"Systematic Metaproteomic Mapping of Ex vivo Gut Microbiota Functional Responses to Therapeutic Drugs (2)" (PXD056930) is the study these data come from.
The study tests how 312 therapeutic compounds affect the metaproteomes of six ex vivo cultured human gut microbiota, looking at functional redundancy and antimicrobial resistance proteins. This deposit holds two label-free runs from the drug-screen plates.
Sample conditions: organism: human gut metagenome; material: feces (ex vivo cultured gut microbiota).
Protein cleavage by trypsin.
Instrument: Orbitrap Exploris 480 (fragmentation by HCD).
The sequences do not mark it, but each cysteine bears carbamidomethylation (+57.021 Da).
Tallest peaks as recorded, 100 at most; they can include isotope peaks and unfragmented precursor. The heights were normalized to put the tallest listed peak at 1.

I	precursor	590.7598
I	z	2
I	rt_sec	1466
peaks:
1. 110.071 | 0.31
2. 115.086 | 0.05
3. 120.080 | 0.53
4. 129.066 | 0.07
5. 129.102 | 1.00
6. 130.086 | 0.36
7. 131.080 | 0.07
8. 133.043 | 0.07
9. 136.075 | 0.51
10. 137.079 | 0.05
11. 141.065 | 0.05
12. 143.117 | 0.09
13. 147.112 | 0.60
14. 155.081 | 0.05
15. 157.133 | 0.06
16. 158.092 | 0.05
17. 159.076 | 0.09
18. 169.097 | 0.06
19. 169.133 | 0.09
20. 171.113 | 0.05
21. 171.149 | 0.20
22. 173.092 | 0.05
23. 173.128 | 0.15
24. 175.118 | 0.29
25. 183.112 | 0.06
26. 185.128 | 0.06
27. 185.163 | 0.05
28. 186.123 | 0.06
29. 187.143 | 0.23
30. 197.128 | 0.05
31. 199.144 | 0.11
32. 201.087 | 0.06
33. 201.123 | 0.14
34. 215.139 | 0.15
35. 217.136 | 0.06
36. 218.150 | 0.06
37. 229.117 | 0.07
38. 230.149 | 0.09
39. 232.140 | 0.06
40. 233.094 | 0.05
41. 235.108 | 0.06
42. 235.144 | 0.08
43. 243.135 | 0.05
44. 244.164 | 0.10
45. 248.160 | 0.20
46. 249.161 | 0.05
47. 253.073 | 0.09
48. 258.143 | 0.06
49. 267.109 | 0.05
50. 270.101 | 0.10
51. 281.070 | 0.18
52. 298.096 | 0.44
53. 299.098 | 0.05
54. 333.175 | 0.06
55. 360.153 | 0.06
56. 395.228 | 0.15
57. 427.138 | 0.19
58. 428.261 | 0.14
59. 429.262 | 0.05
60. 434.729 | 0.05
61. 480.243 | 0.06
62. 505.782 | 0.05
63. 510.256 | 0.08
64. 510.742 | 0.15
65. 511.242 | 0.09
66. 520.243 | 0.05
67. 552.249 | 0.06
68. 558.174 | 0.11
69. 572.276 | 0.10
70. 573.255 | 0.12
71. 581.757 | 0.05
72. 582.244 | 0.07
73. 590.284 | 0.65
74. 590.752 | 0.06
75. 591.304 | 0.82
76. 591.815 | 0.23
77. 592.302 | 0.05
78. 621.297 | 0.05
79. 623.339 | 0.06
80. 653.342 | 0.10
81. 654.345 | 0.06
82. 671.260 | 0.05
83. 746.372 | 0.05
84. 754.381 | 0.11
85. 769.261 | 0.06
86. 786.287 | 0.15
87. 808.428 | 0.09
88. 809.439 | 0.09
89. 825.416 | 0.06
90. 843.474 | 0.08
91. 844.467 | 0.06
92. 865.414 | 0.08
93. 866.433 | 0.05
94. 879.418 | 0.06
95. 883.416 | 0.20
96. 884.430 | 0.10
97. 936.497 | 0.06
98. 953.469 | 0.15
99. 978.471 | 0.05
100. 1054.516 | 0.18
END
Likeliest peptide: CHEMIDFTK
ID confidence: firm, 99%
Competing matches: none
PTMs: only the fixed ones; Molecular formula: C50H77N13O16S2; Calculated monoisotopic mass: 1179.5053 Da; Share of listed intensity explained: 40%; Bond coverage: 8 of 8; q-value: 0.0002; Observed mass: 1179.505 Da
What each peak is: y1 (147.112); y2 (248.160); y3 (395.228); y4 (510.256); y5 (623.339); y6 (754.381); y7 (883.416); y8++ (510.742); b2 (298.096); b3 (427.138); b4 (558.174); b5 (671.260); b6 (786.287); y1-H2O (129.102); y1-NH3 (130.086); y2-H2O (230.149); y7-H2O (865.414); a1 (133.043); a2 (270.101); parent-H2O++ (581.757); parent-NH3++ (582.244); Imm-H (110.071); Imm-F (120.080); y2 isotope (249.161); b2 isotope (299.098); y8++ isotope (511.242)